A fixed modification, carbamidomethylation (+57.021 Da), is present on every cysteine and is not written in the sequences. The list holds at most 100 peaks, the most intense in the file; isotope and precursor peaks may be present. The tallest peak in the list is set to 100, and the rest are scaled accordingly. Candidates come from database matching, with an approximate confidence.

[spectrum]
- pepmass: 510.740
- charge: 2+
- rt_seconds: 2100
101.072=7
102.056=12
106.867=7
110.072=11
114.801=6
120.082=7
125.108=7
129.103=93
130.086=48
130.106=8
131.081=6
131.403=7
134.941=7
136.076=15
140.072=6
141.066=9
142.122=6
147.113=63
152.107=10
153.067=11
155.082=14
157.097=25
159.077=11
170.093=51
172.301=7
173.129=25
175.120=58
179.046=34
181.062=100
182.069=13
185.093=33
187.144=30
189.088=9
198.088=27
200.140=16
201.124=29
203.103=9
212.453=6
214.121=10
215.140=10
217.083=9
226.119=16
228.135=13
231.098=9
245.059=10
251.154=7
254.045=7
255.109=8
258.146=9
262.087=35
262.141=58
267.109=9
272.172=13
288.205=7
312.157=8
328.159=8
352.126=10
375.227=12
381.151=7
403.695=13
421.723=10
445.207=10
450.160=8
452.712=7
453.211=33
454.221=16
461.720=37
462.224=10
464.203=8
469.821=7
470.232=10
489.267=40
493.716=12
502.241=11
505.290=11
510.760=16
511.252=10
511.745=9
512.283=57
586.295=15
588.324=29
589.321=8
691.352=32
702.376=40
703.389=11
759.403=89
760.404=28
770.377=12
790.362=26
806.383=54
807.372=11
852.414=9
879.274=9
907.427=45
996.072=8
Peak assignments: 147.11: y1+, 262.14: y2+, 375.23: y3+, 489.27: y4+, 702.38: y6+, 759.40: y7+, 262.09: b2+, 129.10: y1-H2O+, 130.09: y1-NH3+, 445.21: y8-NH3++, 198.09: b2-CH4SO+, 245.06: b2-NH3+, 255.11: b3-CH4SO+, 130.11: y1-H2O+ 13C, 760.40: y7+ 13C
Best candidate: NM[+15.9949]GNVNLDK, probability 99%
Modifications: oxidation on M2 | Elemental formula: C40H69N13O16S | Calculated mass: 1019.4706 Da | Share of listed intensity explained: 30% | Backbone bonds with an ion: 6 of 8 | Neutral mass: 1019.465 Da | Stretches of unproven order: N1-M2, N4-V5

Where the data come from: The sample derives from Homo sapiens. Conditions of this sample: material: cells; extract: HLA class I bound peptides (immunoprecipitation); fraction: SCX fraction 1. Method used for fragmentation: HCD.